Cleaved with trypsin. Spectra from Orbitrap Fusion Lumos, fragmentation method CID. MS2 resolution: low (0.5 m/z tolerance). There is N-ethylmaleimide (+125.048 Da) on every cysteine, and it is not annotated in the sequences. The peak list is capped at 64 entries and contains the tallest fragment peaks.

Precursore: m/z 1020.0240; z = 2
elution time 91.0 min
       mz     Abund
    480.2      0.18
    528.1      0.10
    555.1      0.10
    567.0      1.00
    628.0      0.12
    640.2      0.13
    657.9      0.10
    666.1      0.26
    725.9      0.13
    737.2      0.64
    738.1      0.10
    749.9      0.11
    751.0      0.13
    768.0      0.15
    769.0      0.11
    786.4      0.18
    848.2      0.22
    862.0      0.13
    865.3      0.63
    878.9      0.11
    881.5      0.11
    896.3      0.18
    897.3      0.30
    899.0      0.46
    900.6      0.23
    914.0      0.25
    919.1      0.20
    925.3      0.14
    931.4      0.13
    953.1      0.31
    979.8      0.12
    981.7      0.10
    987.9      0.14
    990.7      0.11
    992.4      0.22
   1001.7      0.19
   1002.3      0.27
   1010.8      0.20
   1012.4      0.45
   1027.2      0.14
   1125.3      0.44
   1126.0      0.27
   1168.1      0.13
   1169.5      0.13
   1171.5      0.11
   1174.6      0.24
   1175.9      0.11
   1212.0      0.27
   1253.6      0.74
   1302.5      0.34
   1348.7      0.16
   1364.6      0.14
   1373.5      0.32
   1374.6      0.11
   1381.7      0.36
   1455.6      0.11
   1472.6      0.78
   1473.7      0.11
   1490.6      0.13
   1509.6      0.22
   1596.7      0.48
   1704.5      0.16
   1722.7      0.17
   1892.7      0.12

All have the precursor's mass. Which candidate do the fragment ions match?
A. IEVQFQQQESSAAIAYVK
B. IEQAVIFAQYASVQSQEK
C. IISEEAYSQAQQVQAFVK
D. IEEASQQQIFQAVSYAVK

D - IEEASQQQIFQAVSYAVK. Tally of matched b and y ions: 4 for A, 3 for B, 3 for C and 22 for D.

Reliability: near certain, 99%
Interpreted peaks: 480.2 -> y4 | 567.0 -> y5 +S | 666.1 -> y6 +V | 737.2 -> y7 +A | 865.3 -> y8 +Q | 1012.4 -> y9 +F | 1125.3 -> y10 +I | 1253.6 -> y11 +Q | 1381.7 -> y12 +Q | 1509.6 -> y13 +Q | 1596.7 -> y14 +S | 899.0 -> y16++ +EA | 786.4 -> b7 | 914.0 -> b8 +Q | 1027.2 -> b9 +I | 1174.6 -> b10 +F | 1302.5 -> b11 +Q | 1373.5 -> b12 +A | 1472.6 -> b13 +V | 1722.7 -> b15 +SY | 1892.7 -> b17 +AV | 1364.6 -> y12-NH3 | 640.2 -> b6-H2O | 768.0 -> b7-H2O | 896.3 -> b8-H2O | 897.3 -> b8-NH3 | 1455.6 -> b13-NH3 | 1010.8 -> p-H2O++ | 738.1 -> y7 M+1 | 1374.6 -> b12 M+1 | 1473.7 -> b13 M+1